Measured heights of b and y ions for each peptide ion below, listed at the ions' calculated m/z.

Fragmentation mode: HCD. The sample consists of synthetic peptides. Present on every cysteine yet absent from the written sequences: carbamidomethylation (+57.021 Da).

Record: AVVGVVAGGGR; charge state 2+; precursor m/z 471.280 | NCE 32
171.113  55.0 <b2>
175.119  3.0 <y1>
258.648  2.0 <y6²⁺>
270.181  7.0 <b3>
289.162  3.0 <y3>
327.203  30.0 <b4>
346.183  30.0 <y4>
417.220  54.0 <y5>
426.271  9.0 <b5>
516.289  80.0 <y6>
615.357  18.0 <y7>
672.379  100.0 <y8>
771.447  62.0 <y9>

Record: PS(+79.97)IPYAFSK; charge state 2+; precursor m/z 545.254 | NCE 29
147.113  9.0 <y1>
234.145  16.0 <y2>
265.058  17.0 <b2>
308.160  5.0 <y5²⁺>
356.687  18.0 <y6²⁺>
378.142  5.0 <b3>
381.213  15.0 <y3>
452.250  15.0 <y4>
615.314  9.0 <y5>
712.366  100.0 <y6>
825.451  14.0 <y7>
992.449  8.0 <y8>

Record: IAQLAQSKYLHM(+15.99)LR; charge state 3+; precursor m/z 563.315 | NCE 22
185.128  30.0 <b2>
313.187  30.0 <b3>
502.282  30.0 <b9²⁺>
572.297  10.0 <y4>
596.319  10.0 <y9²⁺>
631.837  70.0 <y10²⁺>
688.379  70.0 <y11²⁺>
752.409  100.0 <y12²⁺>
787.927  70.0 <y13²⁺>

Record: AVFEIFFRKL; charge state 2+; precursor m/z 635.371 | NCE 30
171.113  45.0 <b2>
260.197  9.0 <y2>
318.181  22.0 <b3>
412.263  15.0 <y6²⁺>
416.298  9.0 <y3>
447.224  32.0 <b4>
476.784  11.0 <y7²⁺>
550.319  100.0 <y8²⁺>
563.366  31.0 <y4>
599.853  9.0 <y9²⁺>
710.435  88.0 <y5>
823.519  69.0 <y6>
952.561  47.0 <y7>
1099.630  66.0 <y8>

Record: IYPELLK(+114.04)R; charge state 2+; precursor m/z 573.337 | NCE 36
175.119  20.0 <y1>
417.257  14.0 <y2>
435.264  40.0 <y6²⁺>
516.795  5.0 <y7²⁺>
530.341  22.0 <y3>
643.425  46.0 <y4>
772.468  47.0 <y5>
869.520  100.0 <y6>
1032.584  4.0 <y7>

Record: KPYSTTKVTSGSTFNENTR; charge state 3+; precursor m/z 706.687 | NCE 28
226.155  15.8 <b2>
389.218  5.3 <b3>
390.210  10.5 <y3>
453.258  21.1 <b8²⁺>
503.782  15.8 <b9²⁺>
519.252  5.3 <y4>
607.276  10.5 <y11²⁺>
633.295  42.1 <y5>
678.346  21.1 <b6>
780.363  31.6 <y6>
800.404  10.5 <b15²⁺>
806.441  15.8 <b7>
865.421  21.1 <y16²⁺>
881.411  31.6 <y7>
905.509  10.5 <b8>
946.953  42.1 <y17²⁺>
968.443  26.3 <y8>
995.479  100.0 <y18²⁺>
1025.465  47.4 <y9>
1112.497  42.1 <y10>
1213.544  57.9 <y11>
1312.613  10.5 <y12>

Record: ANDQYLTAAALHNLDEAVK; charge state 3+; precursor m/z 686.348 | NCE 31
147.113  33.0 <y1>
186.087  53.0 <b2>
246.181  18.0 <y2>
301.114  41.0 <b3>
317.218  9.0 <y3>
429.173  8.0 <b4>
446.261  30.0 <y4>
463.241  26.0 <y8²⁺>
555.301  27.0 <y10²⁺>
561.288  8.0 <y5>
590.820  23.0 <y11²⁺>
592.236  8.0 <b5>
626.338  41.0 <y12²⁺>
674.372  6.0 <y6>
676.862  100.0 <y13²⁺>
733.404  85.0 <y14²⁺>
788.415  38.0 <y7>
814.936  59.0 <y15²⁺>
878.965  25.0 <y16²⁺>
925.474  79.0 <y8>
936.479  25.0 <y17²⁺>
1038.558  37.0 <y9>
1109.595  40.0 <y10>
1180.632  38.0 <y11>
1251.669  22.0 <y12>
1352.717  32.0 <y13>

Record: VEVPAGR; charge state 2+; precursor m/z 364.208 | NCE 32
175.119  11.0 <y1>
200.619  20.0 <y4²⁺>
229.118  73.0 <b2>
232.140  4.0 <y2>
303.178  9.0 <y3>
400.230  100.0 <y4>
499.299  40.0 <y5>
628.341  14.0 <y6>

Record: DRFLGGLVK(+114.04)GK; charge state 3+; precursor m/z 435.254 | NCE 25
147.113  1.0 <y1>
204.134  22.0 <y2>
223.640  1.0 <y3²⁺>
272.135  2.0 <b2>
273.174  23.0 <y4²⁺>
295.158  2.0 <b5²⁺>
323.669  5.0 <b6²⁺>
329.716  6.0 <y5²⁺>
358.227  3.0 <y6²⁺>
380.211  5.0 <b7²⁺>
386.737  2.0 <y7²⁺>
419.204  13.0 <b3>
446.272  94.0 <y3>
532.288  9.0 <b4>
545.341  83.0 <y4>
550.814  2.0 <b9²⁺>
589.309  14.0 <b5>
646.331  100.0 <b6>
658.425  6.0 <y5>
715.446  7.0 <y6>
759.415  80.0 <b7>
772.468  8.0 <y7>
858.483  8.0 <b8>

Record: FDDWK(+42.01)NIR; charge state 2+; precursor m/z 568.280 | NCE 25
175.119  25.0 <y1>
263.103  54.0 <b2>
288.203  13.0 <y2>
378.130  42.0 <b3>
379.719  13.0 <y5²⁺>
402.246  54.0 <y3>
437.233  25.0 <y6²⁺>
494.746  8.0 <y7²⁺>
564.209  10.0 <b4>
572.352  80.0 <y4>
734.314  8.0 <b5>
758.431  43.0 <y5>
848.357  3.0 <b6>
873.458  100.0 <y6>
961.441  5.0 <b7>
988.485  50.0 <y7>

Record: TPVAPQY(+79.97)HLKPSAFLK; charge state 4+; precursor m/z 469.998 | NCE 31
147.113  32.0 <y1>
199.108  14.0 <b2>
260.197  26.0 <y2>
298.176  7.0 <b3>
331.697  17.0 <y6²⁺>
347.547  3.0 <y9³⁺>
369.213  12.0 <b4>
407.265  8.0 <y3>
452.287  2.0 <y8²⁺>
478.302  6.0 <y4>
503.594  100.0 <y12³⁺>
520.816  8.0 <y9²⁺>
527.273  28.0 <y13³⁺>
565.334  9.0 <y5>
592.646  9.0 <y15³⁺>
642.331  15.0 <y10²⁺>
662.387  49.0 <y6>
706.360  10.0 <y11²⁺>
754.887  59.0 <y12²⁺>
790.405  17.0 <y13²⁺>
839.939  3.0 <y14²⁺>

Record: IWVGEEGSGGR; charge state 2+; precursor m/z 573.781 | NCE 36
175.119  6.0 <y1>
289.162  2.0 <y3>
300.171  41.0 <b2>
376.194  2.0 <y4>
433.215  20.0 <y5>
562.258  18.0 <y6>
691.301  9.0 <y7>
748.322  78.0 <y8>
847.390  100.0 <y9>
1033.470  11.0 <y10>